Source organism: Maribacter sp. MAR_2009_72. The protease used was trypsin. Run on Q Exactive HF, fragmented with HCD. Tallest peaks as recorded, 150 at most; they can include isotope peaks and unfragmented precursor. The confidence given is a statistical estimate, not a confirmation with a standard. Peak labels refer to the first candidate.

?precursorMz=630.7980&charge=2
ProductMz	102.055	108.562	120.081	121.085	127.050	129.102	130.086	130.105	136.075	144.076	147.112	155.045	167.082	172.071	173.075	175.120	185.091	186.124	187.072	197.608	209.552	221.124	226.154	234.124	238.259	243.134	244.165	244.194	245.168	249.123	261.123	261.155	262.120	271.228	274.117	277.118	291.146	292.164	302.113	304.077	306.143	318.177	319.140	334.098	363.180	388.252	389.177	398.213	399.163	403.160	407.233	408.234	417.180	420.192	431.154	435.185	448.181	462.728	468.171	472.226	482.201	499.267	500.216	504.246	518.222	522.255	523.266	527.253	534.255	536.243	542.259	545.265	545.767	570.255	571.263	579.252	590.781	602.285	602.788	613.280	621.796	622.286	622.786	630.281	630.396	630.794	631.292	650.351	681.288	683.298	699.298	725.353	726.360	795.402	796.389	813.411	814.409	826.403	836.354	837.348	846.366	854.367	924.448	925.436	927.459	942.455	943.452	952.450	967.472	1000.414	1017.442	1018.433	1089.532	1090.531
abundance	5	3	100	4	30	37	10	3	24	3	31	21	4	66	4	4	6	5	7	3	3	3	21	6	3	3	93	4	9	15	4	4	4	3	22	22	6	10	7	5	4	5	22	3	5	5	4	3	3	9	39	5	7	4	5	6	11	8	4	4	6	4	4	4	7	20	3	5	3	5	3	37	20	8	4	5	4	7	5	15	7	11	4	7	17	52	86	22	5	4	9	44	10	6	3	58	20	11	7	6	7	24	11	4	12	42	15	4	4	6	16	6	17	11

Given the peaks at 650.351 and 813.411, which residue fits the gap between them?
The distance between the peaks is 163.060, which fits the residue mass of tyrosine (Y), 163.063.

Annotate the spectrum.
102.055 imm. E
120.081 imm. F
121.085 imm. F isotope
129.102 y1-H2O
130.086 y1-NH3
130.105 y1-H2O isotope
136.075 imm. Y
144.076 a2
147.112 y1
155.045 b2-NH3
172.071 b2
173.075 b2 isotope
226.154 y2-H2O
234.124 int. NF-CO
244.165 y2
245.168 y2 isotope
249.123 int. FE-CO
261.123 int. YP
262.120 int. NF
277.118 int. FE
291.146 a3
292.164 int. YK
302.113 b3-NH3
319.140 b3
431.154 b4-NH3
448.181 b4
462.728 y7-H2O^2+
500.216 b8-H2O^2+
504.246 y4-H2O
522.255 y4
545.265 y8^2+
545.767 y8^2+ isotope
570.255 int. YKDY
571.263 int. YKDY isotope
602.285 y9^2+
602.788 y9^2+ isotope
621.796 precursor-H2O^2+
622.286 precursor-NH3^2+
622.786 precursor-NH3^2+ isotope
630.794 precursor^2+
650.351 y5
795.402 y6-H2O
796.389 y6-NH3
813.411 y6
814.409 y6 isotope
836.354 b7-H2O
854.367 b7
924.448 y7-H2O
925.436 y7-NH3
942.455 y7
943.452 y7 isotope
1089.532 y8
1090.531 y8 isotope

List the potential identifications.
- GNFEYKDYPK - 0.99

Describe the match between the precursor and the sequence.
The calculated m/z equals 630.7984; accordingly, the error equals -0.6 ppm.